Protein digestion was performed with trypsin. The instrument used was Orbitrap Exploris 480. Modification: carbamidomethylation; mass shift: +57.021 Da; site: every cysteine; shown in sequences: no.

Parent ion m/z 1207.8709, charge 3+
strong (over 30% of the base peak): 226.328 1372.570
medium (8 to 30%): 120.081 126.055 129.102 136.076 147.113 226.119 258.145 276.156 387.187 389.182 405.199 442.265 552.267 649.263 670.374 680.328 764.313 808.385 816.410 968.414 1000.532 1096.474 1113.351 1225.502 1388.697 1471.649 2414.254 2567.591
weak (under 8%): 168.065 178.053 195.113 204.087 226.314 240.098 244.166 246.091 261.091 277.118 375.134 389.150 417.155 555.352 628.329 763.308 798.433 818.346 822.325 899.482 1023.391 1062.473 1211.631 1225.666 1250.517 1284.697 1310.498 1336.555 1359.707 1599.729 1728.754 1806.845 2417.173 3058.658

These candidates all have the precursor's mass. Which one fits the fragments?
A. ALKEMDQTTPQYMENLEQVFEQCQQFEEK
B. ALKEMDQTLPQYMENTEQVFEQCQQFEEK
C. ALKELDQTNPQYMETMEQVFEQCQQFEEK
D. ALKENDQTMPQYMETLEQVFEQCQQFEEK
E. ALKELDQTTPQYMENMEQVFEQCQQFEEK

Option: E; peptide: ALKELDQTTPQYMENMEQVFEQCQQFEEK.

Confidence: high
Matched peaks:
immonium F: 120.081
y1-H2O: 129.102
immonium Y: 136.076
y1: 147.113
internal-PQ: 226.119
internal-NM: 246.091
y2-H2O: 258.145
internal-ME: 261.091
y2: 276.156
internal-FE: 277.118
internal-MEN: 375.134
y3-H2O: 387.187
internal-MEQ: 389.150
internal-PQY: 389.182
y3: 405.199
internal-QCQ: 417.155
b4: 442.265
y4: 552.267
b5: 555.352
internal-PQYME: 649.263
b6: 670.374
y5: 680.328
internal-PQYMEN: 763.308
b7: 798.433
y6: 808.385
b8: 899.482
y7: 968.414
b9: 1000.532
y8: 1096.474
y9: 1225.502
y10: 1372.570
b12: 1388.697
y11: 1471.649
y12: 1599.729
y13: 1728.754